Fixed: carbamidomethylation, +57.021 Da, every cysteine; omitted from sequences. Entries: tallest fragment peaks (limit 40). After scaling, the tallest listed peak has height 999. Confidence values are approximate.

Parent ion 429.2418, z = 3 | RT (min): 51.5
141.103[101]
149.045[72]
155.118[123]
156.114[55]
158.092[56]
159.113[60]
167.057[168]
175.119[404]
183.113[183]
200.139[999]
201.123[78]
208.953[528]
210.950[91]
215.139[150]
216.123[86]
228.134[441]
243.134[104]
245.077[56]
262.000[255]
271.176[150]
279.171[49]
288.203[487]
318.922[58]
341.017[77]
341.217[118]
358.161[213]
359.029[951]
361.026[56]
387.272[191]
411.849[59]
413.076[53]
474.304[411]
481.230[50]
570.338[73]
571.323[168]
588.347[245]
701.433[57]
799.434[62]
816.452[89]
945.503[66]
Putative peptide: NIIEDLNSVIR (0.99)
Molecular formula: C55H96N16O19; Calculated mass: 1284.7038 Da; Precursor mass error: -0.2 ppm; From protein: Cilia- and flagella-associated protein 43 (CFAP43, Q8NDM7); Location: 1467-1477; Taxon: Homo sapiens; Neutral mass: 1284.704 Da; Stretches of unproven order: N1-I2
Peaks accounted for:
141.103[101] = unknown
149.045[72] = unknown
155.118[123] = unknown
156.114[55] = unknown
158.092[56] = y1-NH3
159.113[60] = unknown
167.057[168] = unknown
175.119[404] = y1
183.113[183] = unknown
200.139[999] = a2
201.123[78] = unknown
208.953[528] = unknown
210.950[91] = unknown
215.139[150] = IE-CO internal
216.123[86] = unknown
228.134[441] = b2
243.134[104] = IE internal
245.077[56] = ED internal
262.000[255] = unknown
271.176[150] = y2-NH3
279.171[49] = unknown
288.203[487] = y2
318.922[58] = unknown
341.017[77] = unknown
341.217[118] = b3
358.161[213] = IED internal
359.029[951] = unknown
361.026[56] = unknown
387.272[191] = y3
411.849[59] = unknown
413.076[53] = unknown
474.304[411] = y4
481.230[50] = unknown
570.338[73] = y5-H2O
571.323[168] = y5-NH3
588.347[245] = y5
701.433[57] = y6
799.434[62] = y7-NH3
816.452[89] = y7
945.503[66] = y8

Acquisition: The sample originates from Homo sapiens. The sample: material: ejaculated spermatozoa. Proteolytic enzyme: trypsin. Dissociation method: HCD.